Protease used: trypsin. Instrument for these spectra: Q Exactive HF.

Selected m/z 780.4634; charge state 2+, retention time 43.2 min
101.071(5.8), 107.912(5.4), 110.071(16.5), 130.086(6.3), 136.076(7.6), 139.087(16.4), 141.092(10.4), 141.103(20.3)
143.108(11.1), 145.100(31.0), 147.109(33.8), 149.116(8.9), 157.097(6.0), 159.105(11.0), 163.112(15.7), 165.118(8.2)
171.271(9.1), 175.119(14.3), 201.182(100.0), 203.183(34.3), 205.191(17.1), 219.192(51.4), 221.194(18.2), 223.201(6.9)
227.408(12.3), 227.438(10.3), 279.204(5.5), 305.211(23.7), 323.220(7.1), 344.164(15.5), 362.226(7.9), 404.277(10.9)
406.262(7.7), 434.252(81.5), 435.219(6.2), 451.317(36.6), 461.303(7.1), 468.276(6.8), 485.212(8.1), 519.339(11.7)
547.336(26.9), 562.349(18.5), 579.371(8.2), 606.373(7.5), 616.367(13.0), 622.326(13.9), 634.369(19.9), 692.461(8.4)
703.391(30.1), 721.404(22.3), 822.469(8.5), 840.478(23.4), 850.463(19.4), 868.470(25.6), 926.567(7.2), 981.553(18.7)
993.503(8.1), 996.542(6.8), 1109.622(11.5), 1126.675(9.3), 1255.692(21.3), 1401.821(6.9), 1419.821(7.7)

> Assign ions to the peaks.
101.071 [imm(Q)], 305.211 [tag ion], 406.262 [a1], 434.252 [b1], 451.317 [y1], 519.339 [a2], 547.336 [b2], 562.349 [y2-NH3], 579.371 [y2], 606.373 [a3], 616.367 [b3-H2O], 634.369 [b3], 692.461 [y3], 703.391 [b4-H2O], 721.404 [b4], 840.478 [a5], 850.463 [b5-H2O], 868.470 [b5], 926.567 [y5], 981.553 [b6], 1109.622 [b7], 1126.675 [y7]

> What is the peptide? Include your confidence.
(itraq8)-ELSSFIQK(itraq8), firm, 99%

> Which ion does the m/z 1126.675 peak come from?
The ion at m/z 1126.675 is y7, corresponding to the last 7 residues (LSSFIQK), charge 1+.

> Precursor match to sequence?
That is an error of -3.7 ppm, since the calculated m/z is 780.4663.